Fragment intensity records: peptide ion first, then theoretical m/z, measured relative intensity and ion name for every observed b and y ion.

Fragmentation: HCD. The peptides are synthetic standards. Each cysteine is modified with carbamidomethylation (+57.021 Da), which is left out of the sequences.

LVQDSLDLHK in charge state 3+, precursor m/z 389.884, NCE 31
147.113 50 y1
199.132 9 y3^2+
213.160 33 b2
256.645 6 y4^2+
284.172 77 y2
313.187 11 y5^2+
341.218 4 b3
356.703 24 y6^2+
397.256 53 y3
414.217 13 y7^2+
456.245 8 b4
478.246 20 y8^2+
512.283 100 y4
527.780 7 y9^2+
543.277 7 b5
625.367 24 y5
712.399 42 y6
827.426 71 y7
955.484 6 y8

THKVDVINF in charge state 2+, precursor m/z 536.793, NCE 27
166.086 30 y1
239.114 29 b2
280.129 96 y2
291.156 1 b5^2+
340.690 6 b6^2+
367.209 6 b3
393.213 9 y3
397.232 15 b7^2+
417.740 1 y7^2+
454.253 44 b8^2+
466.277 9 b4
486.269 11 y8^2+
492.282 3 y4
581.304 13 b5
607.309 1 y5
680.373 43 b6
706.377 1 y6
793.457 100 b7
834.472 23 y7
907.500 15 b8

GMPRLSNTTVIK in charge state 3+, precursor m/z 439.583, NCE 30
147.113 15 y1
189.069 7 b2
230.660 1 y4^2+
260.197 15 y2
359.265 4 y3
460.313 4 y4
516.314 1 y9^2+
561.361 3 y5
564.840 100 y10^2+
675.404 1 y6
756.382 1 b7
762.436 1 y7
875.520 1 y8

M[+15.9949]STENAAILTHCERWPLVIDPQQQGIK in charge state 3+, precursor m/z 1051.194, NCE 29
147.113 10 y1
235.075 16 b2
317.218 7 y3
573.336 6 y5
579.208 10 b5
650.245 12 b6
721.282 6 b7
798.447 100 y7
834.366 9 b8
913.474 14 y8
1063.511 8 b18^2+
1103.065 19 y18^2+
1159.607 22 y19^2+
1177.567 13 b20^2+
1251.668 20 y21^2+
1287.187 9 y22^2+

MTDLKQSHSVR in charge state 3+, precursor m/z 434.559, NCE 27
175.119 4 y1
233.095 9 b2
249.643 3 y4^2+
274.187 2 y2
293.159 2 y5^2+
348.122 4 b3
357.188 6 y6^2+
361.219 12 y3
402.700 1 b7^2+
421.236 22 y7^2+
461.206 1 b4
471.229 1 b8^2+
477.778 41 y8^2+
498.278 6 y4
514.745 1 b9^2+
535.291 60 y9^2+
585.310 15 y5
585.815 100 y10^2+
713.369 20 y6
717.360 1 b6
804.392 1 b7
841.464 4 y7
954.548 1 y8

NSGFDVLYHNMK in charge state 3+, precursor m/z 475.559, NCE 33
147.113 100 y1
202.082 23 b2
265.131 13 y4^2+
278.153 9 y2
346.663 13 y5^2+
392.196 47 y3
403.205 29 y6^2+
452.739 22 y7^2+
510.253 36 y8^2+
529.255 69 y4
583.787 21 y9^2+
612.298 14 y10^2+
655.814 10 y11^2+
692.318 93 y5
805.403 69 y6
904.471 14 y7
1019.498 19 y8

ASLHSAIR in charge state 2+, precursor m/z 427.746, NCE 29
159.076 7 b2
175.119 35 y1
292.169 83 y5^2+
348.711 23 y6^2+
359.240 12 y3
392.227 23 y7^2+
409.219 6 b4
446.272 100 y4
583.331 64 y5
696.415 11 y6

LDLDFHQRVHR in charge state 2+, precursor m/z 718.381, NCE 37
175.119 91 y1
229.118 27 b2
312.178 14 y2
342.202 3 b3
411.246 12 y3
416.736 7 y6^2+
457.229 9 b4
490.270 100 y7^2+
513.262 5 b8^2+
547.784 8 y8^2+
567.347 2 y4
604.326 66 y9^2+
661.839 3 y10^2+
695.406 4 y5
741.357 7 b6
832.465 2 y6
869.415 4 b7
1025.516 8 b8
1124.585 3 b9
1261.644 10 b10

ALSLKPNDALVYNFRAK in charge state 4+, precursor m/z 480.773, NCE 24
147.113 1 y1
185.128 10 b2
218.150 1 y2
261.163 1 y4^2+
272.160 1 b3
318.185 1 y5^2+
337.531 1 y8^3+
374.251 1 y3
399.716 3 y6^2+
420.235 1 b8^2+
449.251 3 y7^2+
455.753 1 b9^2+
469.917 1 y12^3+
505.793 2 y8^2+
512.616 5 y13^3+
521.319 1 y4
541.311 1 y9^2+
550.310 4 y14^3+
561.830 1 b11^2+
568.314 1 b15^3+
579.321 100 y15^3+
591.993 1 b16^3+
598.825 1 y10^2+
617.016 7 y16^3+
635.362 3 y5
643.361 1 b12^2+
655.846 1 y11^2+
704.373 14 y12^2+
768.420 3 y13^2+
798.426 5 y6
824.962 1 y14^2+
839.462 3 b8
897.494 2 y7
910.499 1 b9
1010.578 1 y8
1023.583 1 b10

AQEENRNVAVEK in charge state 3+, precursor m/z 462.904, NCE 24
147.113 3 y1
200.103 16 b2
276.155 3 y2
329.146 2 b3
364.670 1 b6^2+
375.224 2 y3
408.240 1 y7^2+
421.691 1 b7^2+
446.261 4 y4
458.188 1 b4
465.262 5 y8^2+
471.225 1 b8^2+
506.744 1 b9^2+
529.783 12 y9^2+
545.329 1 y5
556.278 1 b10^2+
594.304 100 y10^2+
658.334 10 y11^2+
842.375 1 b7
941.444 1 b8
1012.481 1 b9

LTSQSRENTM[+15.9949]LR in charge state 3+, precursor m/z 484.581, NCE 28
175.119 1 y1
215.139 10 b2
288.203 1 y2
468.240 1 y7^2+
511.756 7 y8^2+
536.286 1 y4
575.785 8 y9^2+
619.301 100 y10^2+
650.329 1 y5
669.825 65 y11^2+
779.372 1 y6

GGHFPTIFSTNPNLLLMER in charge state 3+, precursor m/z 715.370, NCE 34
175.119 58 y1
252.109 44 b3
299.143 5 b6^2+
304.162 8 y2
399.178 40 b4
435.202 23 y3
493.279 34 y8^2+
548.286 64 y4
597.278 13 b6
661.370 60 y5
710.362 40 b7
774.454 36 y6
857.430 24 b8
888.497 32 y7
944.462 12 b9
985.550 100 y8
1099.593 16 y9
1159.553 13 b11

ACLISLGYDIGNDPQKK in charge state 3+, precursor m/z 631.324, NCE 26
147.113 3 y1
232.075 67 b2
250.663 2 y4^2+
275.208 2 y2
345.159 39 b3
393.709 1 y7^2+
403.266 1 y3
450.251 4 y8^2+
458.243 6 b4
500.319 19 y4
507.764 2 y9^2+
545.275 2 b5
589.296 4 y10^2+
615.346 2 y5
617.807 27 y11^2+
658.359 1 b6
674.349 21 y12^2+
715.381 1 b7
717.865 92 y13^2+
729.389 3 y6
774.407 84 y14^2+
786.410 15 y7
830.949 100 y15^2+
899.495 8 y8
910.964 3 y16^2+
993.471 1 b9
1014.521 7 y9
1177.585 2 y10
1234.606 7 y11
1347.690 1 y12
1392.646 1 b13
1434.722 2 y13